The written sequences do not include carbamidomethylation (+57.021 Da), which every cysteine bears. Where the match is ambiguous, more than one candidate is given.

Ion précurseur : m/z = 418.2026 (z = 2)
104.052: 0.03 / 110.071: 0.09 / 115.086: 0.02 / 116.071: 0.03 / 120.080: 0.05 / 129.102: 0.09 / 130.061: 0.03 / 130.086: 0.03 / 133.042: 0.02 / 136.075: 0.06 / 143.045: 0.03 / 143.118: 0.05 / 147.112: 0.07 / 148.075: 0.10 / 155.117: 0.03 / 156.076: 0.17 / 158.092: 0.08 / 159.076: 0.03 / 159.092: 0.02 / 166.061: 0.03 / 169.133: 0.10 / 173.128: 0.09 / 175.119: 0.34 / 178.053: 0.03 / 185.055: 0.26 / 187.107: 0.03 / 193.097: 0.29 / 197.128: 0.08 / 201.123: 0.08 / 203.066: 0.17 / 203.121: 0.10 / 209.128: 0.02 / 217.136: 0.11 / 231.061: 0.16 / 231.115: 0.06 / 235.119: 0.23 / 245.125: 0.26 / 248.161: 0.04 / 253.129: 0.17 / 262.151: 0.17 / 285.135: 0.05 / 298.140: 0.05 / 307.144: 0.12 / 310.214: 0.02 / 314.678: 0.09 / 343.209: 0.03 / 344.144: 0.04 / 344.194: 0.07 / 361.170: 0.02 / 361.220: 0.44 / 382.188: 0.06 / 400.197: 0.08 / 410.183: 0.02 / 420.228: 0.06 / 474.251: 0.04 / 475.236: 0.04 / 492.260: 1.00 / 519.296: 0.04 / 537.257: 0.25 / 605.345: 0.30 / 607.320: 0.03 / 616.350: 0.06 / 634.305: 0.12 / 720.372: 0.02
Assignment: DDIMVSR
Chance of being right: 99%
PTMs: none
Elemental formula: C33H58N10O13S
Matched intensity: 49%
Bond coverage: 6 of 6
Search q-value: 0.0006
From protein: U3 small nucleolar RNA-associated protein 15 homolog (Utp15, Q8C7V3)
Location: 349-355
Observed mass: 834.391 Da
Assignments:
ion	m/z
imm. M	104.052
y1-NH3	158.092
y1	175.119
int(VS)	187.107
a2	203.066
int(MV-CO)	203.121
b2	231.061
int(MV)	231.115
y2-NH3	245.125
y2	262.151
y3-H2O	343.209
b3	344.144
y3-NH3	344.194
y3	361.220
y4-H2O	474.251
y4-NH3	475.236
y4	492.260
y5	605.345
y6	720.372

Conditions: The sample under study is from Mus musculus. Sample details: strain: EGFP-SSC cell line; material: spermatogonial stem cell lysate; treatment: H3K9me2 peptide bait; time: 48 h differentiation co-culture; extract: biotin-streptavidin peptide pull-down, on-bead digest. Peptides were produced with trypsin as the protease. The mass spectrometer was Orbitrap Fusion Lumos. Where isotope peaks gave a fragment's charge, it was converted to its singly charged m/z.